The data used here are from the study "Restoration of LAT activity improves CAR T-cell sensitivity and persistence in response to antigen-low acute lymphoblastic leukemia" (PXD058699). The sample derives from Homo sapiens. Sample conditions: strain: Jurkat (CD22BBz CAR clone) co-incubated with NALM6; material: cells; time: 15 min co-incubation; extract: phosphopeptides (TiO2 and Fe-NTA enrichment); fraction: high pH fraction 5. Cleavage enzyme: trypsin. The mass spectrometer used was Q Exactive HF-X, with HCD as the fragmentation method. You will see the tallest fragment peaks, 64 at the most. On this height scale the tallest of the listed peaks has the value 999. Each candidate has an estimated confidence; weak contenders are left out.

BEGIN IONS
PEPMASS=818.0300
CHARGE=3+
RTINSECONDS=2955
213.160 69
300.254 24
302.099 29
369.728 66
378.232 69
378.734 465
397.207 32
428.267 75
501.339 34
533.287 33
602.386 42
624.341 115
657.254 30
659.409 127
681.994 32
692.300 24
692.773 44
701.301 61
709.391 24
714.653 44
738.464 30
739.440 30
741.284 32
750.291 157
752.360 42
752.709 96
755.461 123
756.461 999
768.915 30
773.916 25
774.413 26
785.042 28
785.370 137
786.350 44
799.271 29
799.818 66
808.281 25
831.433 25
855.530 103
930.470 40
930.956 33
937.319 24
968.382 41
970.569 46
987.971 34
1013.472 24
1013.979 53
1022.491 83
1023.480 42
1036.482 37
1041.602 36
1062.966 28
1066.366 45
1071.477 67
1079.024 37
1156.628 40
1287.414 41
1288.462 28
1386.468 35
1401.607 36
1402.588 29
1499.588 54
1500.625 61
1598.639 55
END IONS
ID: VLS[Phospho]DS[Phospho]EDEEK[Label:2H(4)]DADVPGTSTR[Label:13C(6)]K[Label:2H(4)], confident, 99%
Calculated mass: 2451.0638 Da | Precursor error: +1.8 ppm | Intensity explained: 67% | Bond coverage: 11 of 20 | Neutral mass: 2451.068 Da
Peak assignments: y7 at 756.461, y7++ at 378.734, b13-H3PO4++ at 750.291, p-H3PO4+++ at 785.370, y6 at 659.409, y8 at 855.530, y8++ at 428.267, b2 at 213.160, y19-H3PO4++ at 1071.477, b14-H3PO4++ at 799.818, y7-H2O++ at 369.728, b14-H3PO4 at 1598.639, b13-H3PO4 at 1499.588, b9-H3PO4 at 1066.366, b12-H3PO4++ at 692.773, y5 at 602.386, y17-H3PO4++ at 930.470, y11 at 1156.628, y10 at 1041.602, y4 at 501.339, y18-H3PO4++ at 987.971, b4-H3PO4 at 397.207, b11-H3PO4++ at 657.254, y7-NH3 at 739.440, b13++ at 799.271, internal DAD at 302.099, y14++ iso1 at 774.413, y14++ at 773.916, b7-H3PO4 at 808.281, y15++ at 831.433, y13++ at 709.391, b8-H3PO4 at 937.319